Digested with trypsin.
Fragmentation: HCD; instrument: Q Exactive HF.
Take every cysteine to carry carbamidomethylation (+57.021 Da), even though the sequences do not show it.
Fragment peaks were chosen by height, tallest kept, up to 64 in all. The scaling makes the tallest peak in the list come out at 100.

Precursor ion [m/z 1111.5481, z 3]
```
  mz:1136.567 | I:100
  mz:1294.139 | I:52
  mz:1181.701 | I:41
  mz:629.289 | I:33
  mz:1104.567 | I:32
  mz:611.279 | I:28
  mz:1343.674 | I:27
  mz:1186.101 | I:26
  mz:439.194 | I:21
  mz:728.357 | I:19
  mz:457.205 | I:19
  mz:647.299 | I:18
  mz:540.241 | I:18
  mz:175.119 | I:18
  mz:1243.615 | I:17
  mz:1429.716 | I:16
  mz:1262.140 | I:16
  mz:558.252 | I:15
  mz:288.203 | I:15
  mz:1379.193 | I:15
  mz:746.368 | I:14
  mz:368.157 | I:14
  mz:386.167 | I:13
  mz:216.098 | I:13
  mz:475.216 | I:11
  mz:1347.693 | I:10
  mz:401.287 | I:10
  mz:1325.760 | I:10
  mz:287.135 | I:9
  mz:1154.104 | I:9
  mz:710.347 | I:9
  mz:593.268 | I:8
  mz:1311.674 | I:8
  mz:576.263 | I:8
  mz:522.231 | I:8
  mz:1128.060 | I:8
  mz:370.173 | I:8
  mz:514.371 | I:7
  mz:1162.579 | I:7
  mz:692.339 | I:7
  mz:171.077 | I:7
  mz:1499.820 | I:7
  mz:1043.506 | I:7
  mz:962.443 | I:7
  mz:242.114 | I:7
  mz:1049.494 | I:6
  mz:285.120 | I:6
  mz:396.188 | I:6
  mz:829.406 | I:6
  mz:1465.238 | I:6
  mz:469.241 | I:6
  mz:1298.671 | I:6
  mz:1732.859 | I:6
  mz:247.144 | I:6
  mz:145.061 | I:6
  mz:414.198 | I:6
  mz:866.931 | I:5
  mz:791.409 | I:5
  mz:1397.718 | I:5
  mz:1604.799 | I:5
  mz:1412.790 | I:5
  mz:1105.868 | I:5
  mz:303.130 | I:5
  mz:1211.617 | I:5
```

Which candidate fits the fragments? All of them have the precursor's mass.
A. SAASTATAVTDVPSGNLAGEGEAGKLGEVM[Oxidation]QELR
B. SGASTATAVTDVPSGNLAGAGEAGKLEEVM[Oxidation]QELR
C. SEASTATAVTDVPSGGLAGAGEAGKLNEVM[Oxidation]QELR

Option B, SGASTATAVTDVPSGNLAGAGEAGKLEEVM[Oxidation]QELR. In terms of matched b and y ions, the counts are 4 for A, 26 for B and 4 for C.

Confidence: 99%
Peak annotations:
| m/z | ion |
|---|---|
| 145.06 | b2 |
| 175.12 | y1 |
| 216.10 | b3 |
| 242.11 | PSG internal |
| 285.12 | b4-H2O |
| 288.20 | y2 |
| 303.13 | b4 |
| 386.17 | b5-H2O |
| 457.21 | b6-H2O |
| 469.24 | PSGNL internal |
| 475.22 | b6 |
| 558.25 | b7-H2O |
| 576.26 | b7 |
| 629.29 | b8-H2O |
| 647.30 | b8 |
| 692.34 | y5 |
| 728.36 | b9-H2O |
| 746.37 | b9 |
| 791.41 | y6 |
| 829.41 | b10-H2O |
| 866.93 | y16++ |
| 962.44 | b11 |
| 1043.51 | b12-H2O |
| 1049.49 | y8 |
| 1104.57 | y22-CH4SO++ |
| 1105.87 | precursor-NH3+++ |
| 1128.06 | y22-NH3++ |
| 1136.57 | y22++ |
| 1154.10 | y23-CH4SO++ |
| 1162.58 | y9 |
| 1186.10 | y23++ |
| 1211.62 | y24-CH4SO++ |
| 1243.62 | y24++ |
| 1262.14 | y25-CH4SO++ |
| 1294.14 | y25++ |
| 1311.67 | y26-CH4SO++ |
| 1343.67 | y26++ |
| 1347.69 | y11 |
| 1379.19 | y27++ |
| 1397.72 | y28-CH4SO++ |
| 1429.72 | y28++ |
| 1465.24 | y29++ |
| 1604.80 | y14 |
| 1732.86 | y16 |